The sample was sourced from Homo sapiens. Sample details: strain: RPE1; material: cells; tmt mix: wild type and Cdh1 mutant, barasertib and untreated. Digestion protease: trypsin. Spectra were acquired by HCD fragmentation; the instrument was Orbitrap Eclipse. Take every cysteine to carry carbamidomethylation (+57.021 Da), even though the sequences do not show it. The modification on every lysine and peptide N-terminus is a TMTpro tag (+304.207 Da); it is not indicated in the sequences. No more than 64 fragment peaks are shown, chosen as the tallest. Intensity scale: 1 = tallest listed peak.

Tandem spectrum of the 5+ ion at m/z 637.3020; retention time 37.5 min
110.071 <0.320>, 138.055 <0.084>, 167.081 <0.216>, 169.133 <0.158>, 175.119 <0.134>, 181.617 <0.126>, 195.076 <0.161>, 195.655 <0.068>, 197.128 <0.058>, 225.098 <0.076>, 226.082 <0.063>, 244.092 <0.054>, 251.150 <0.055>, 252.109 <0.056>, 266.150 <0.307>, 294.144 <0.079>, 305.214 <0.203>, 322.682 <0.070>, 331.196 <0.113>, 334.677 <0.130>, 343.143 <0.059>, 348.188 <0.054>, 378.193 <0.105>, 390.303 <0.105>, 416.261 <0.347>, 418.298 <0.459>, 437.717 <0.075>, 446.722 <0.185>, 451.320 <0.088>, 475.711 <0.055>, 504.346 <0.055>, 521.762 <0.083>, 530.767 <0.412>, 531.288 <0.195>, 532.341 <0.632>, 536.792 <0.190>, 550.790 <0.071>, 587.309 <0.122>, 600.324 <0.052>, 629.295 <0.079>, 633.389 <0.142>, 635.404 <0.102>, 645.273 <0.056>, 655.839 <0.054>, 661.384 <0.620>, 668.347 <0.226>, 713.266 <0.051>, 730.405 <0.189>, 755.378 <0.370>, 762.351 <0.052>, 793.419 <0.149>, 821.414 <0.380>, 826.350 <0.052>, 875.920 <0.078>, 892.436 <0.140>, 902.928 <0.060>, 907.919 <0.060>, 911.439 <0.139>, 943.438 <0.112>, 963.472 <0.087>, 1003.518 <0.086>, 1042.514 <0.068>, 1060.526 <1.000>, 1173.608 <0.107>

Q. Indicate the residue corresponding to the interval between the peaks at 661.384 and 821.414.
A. A gap of 160.030 fits cysteine (C) with carbamidomethylation, residue mass 160.031.

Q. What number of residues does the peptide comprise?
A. Peptide length = 24 residues.

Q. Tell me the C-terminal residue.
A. R, arginine.

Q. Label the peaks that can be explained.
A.
175.119: y1
416.261: y3
531.288: y4
266.150: y4++
668.347: y5
334.677: y5++
755.378: y6
378.193: y6++
892.436: y7
446.722: y7++
963.472: y8
1060.526: y9
530.767: y9++
1173.608: y10
587.309: y10++
655.839: y11++
907.919: y15++
943.438: y16++
629.295: y16+++
418.298: b1
532.341: b2
661.384: b3
821.414: b4
437.717: y7-H2O++
1042.514: y9-H2O
521.762: y9-H2O++
875.920: y15-CH4SO++
911.439: y16-CH4SO++
1003.518: b6-H3PO4
390.303: a1
504.346: a2
633.389: a3
793.419: a4
169.133: internal-PV-CO
197.128: internal-PV
225.098: internal-HS
226.082: internal-NE-H2O
244.092: internal-NE
251.150: internal-HL
252.109: internal-NH
645.273: internal-PAHSHD
110.071: Imm-H
305.214: intact tag

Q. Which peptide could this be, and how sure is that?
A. LNECIS(ph)PVANEM(ox)NHLPAHSHDLQR [high]

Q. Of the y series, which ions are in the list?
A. y1, y3, y4, y5, y6, y7, y8, y9, y10, y11, y15 and y16.

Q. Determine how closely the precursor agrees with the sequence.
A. Compared with the calculated m/z (637.3025), the error amounts to -0.7 ppm.

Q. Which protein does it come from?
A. Nuclear autoantigen Sp-100 (SP100, P23497), residues 13 to 36.